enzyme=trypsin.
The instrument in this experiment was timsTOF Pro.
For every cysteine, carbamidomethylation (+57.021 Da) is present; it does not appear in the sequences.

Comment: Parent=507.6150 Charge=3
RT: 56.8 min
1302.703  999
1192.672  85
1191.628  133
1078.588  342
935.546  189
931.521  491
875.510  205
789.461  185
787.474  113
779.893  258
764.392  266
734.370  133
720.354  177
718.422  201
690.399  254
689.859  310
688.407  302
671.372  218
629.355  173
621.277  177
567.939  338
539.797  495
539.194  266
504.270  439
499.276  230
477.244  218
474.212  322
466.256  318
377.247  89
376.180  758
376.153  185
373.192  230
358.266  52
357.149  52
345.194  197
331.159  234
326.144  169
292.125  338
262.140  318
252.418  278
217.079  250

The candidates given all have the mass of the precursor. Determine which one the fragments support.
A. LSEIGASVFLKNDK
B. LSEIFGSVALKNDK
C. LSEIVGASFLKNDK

Option B, LSEIFGSVALKNDK. The b and y ions that match come to 5 for A, 10 for B and 5 for C.

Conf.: 99%
Peak annotations:
y12-H2O: 1302.703
y3: 376.180
y10++: 539.797
y9: 931.521
y4: 504.270
y10: 1078.588
y2: 262.140
y9++: 466.256
y6: 688.407
internal SE: 217.079
y6-NH3: 671.372
b7: 734.370
y7: 787.474